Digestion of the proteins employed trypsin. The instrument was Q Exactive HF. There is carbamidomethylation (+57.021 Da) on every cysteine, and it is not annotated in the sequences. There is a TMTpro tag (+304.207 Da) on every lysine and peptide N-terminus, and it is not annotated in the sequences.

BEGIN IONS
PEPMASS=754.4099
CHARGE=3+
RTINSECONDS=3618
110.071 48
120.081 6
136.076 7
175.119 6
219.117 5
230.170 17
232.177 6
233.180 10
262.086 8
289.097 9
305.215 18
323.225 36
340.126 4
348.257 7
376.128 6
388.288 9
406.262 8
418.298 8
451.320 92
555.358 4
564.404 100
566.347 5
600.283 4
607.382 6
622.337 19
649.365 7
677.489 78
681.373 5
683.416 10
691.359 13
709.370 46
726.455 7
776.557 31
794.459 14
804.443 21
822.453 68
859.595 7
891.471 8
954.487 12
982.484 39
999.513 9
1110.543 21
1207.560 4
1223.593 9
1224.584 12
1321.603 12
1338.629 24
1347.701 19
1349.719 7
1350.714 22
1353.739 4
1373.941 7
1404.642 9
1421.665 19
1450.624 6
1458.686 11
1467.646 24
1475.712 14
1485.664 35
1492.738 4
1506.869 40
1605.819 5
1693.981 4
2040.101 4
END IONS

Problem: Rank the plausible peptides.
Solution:
  TSESLCQNNM[Oxidation]VILK [very strong]

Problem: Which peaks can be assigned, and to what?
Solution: 262.086 = int NM[Oxidation]; 289.097 = int CQ; 305.215 = cleaved tag; 376.128 = int NNM[Oxidation]; 406.262 = b1; 451.320 = y1; 564.404 = y2; 622.337 = b3; 677.489 = y3; 681.373 = a4; 691.359 = b4-18; 709.370 = b4; 776.557 = y4; 794.459 = a5; 804.443 = b5-18; 822.453 = b5; 859.595 = y5-64; 954.487 = a6; 982.484 = b6; 1110.543 = b7; 1207.560 = b8-17; 1224.584 = b8; 1321.603 = b9-17; 1338.629 = b9; 1421.665 = b10-64; 1467.646 = b10-18; 1485.664 = b10